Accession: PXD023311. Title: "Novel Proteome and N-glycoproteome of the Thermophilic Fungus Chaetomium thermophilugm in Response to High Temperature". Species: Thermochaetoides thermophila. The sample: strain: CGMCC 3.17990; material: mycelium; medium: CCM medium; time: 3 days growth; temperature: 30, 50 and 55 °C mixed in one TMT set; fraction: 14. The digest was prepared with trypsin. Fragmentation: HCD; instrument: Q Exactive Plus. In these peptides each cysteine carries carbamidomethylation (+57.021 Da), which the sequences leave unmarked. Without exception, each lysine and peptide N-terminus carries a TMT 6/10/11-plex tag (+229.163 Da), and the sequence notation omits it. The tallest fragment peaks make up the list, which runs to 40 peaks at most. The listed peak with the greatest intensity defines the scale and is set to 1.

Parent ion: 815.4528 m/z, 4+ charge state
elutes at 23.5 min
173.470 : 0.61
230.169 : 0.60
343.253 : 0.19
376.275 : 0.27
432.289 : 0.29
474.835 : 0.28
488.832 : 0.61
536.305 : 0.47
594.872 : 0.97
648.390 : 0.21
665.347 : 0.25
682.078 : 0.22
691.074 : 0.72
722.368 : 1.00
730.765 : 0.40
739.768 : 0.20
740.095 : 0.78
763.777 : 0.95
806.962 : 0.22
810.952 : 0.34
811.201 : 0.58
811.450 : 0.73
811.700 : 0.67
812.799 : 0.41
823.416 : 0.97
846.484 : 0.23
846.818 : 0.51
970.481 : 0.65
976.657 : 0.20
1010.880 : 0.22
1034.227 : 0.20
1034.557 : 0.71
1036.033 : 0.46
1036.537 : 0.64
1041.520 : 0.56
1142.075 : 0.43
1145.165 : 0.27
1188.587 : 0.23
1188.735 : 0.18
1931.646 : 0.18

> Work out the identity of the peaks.
y1 376.275
y2 536.305
y3 665.347
y4 722.368
y5 823.416
y6 970.481
y7 1041.520
y8 1188.587
y14++ 1036.033
y16++ 1142.075
b1 343.253
b3++ 432.289
b4 976.657
b4++ 488.832
b6 1188.735
b6++ 594.872
b11+++ 648.390
b12+++ 691.074
b13+++ 740.095
b14++ 1145.165
b14+++ 763.777
b15+++ 812.799
b16+++ 846.484
precursor-H2O++++ 810.952
precursor-NH3++++ 811.201
tag ion 230.169
precursor-NH3++++ M+1 811.450
precursor-NH3++++ M+2 811.700
b16+++ M+1 846.818
y14++ M+1 1036.537

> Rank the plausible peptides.
IYKIPDGKPENQFAFTGECK
How sure: very strong, 99%

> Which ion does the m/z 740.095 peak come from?
The peak at m/z 740.095 belongs to b13+++, i.e. the first 13 residues (IYKIPDGKPENQF), charge 3+.

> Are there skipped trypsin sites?
The sequence shows 1: after K3.

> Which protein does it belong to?
Inorganic pyrophosphatase (CTHT_0054290, G0SBP3, Chaetomium thermophilum), residues 290 to 309.